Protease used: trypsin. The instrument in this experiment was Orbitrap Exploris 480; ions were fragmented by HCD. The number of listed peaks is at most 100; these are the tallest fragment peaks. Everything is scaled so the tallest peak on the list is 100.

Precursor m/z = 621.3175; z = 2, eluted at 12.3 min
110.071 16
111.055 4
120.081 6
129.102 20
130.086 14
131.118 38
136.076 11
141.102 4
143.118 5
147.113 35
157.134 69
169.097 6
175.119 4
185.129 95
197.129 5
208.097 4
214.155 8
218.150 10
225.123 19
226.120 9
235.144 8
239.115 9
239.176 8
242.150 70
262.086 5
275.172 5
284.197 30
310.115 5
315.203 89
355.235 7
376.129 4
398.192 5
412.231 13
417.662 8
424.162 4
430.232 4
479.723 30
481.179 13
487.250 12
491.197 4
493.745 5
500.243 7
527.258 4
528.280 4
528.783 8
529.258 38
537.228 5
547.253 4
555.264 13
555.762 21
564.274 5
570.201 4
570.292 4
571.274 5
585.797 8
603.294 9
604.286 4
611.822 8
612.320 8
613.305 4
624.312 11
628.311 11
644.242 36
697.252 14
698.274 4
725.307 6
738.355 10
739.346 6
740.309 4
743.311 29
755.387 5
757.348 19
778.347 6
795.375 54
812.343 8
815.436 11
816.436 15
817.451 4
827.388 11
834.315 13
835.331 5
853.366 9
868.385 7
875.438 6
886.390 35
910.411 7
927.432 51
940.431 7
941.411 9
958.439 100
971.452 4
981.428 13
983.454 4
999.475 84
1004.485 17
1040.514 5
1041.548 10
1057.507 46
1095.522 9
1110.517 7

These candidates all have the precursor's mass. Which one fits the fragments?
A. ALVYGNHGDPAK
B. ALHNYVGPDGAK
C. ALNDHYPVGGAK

ALVYGNHGDPAK, choice A. Count the b and y ions that match: 19 for A, 10 for B and 8 for C.

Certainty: 0.99
Assigned peaks: 958.44 = y9 | 185.13 = b2 | 315.20 = y3 | 157.13 = a2 | 795.38 = y8 | 927.43 = b9 | 1057.51 = y10 | 529.26 = y10^2+ | 147.11 = y1 | 479.72 = y9^2+ | 284.20 = b3 | 129.10 = y1-H2O | 110.07 = imm. H | 130.09 = y1-NH3 | 487.25 = y5 | 624.31 = y6 | 136.08 = imm. Y | 218.15 = y2 | 738.36 = y7 | 941.41 = y9-NH3 | 1095.52 = b11 | 585.80 = y11^2+ | 910.41 = b9-NH3 | 940.43 = y9-H2O | 169.10 = internal PA | 778.35 = y8-NH3 | 398.19 = y8^2+ | 755.39 = b7 | 310.12 = internal HGD | 141.10 = internal PA-CO | 430.23 = y4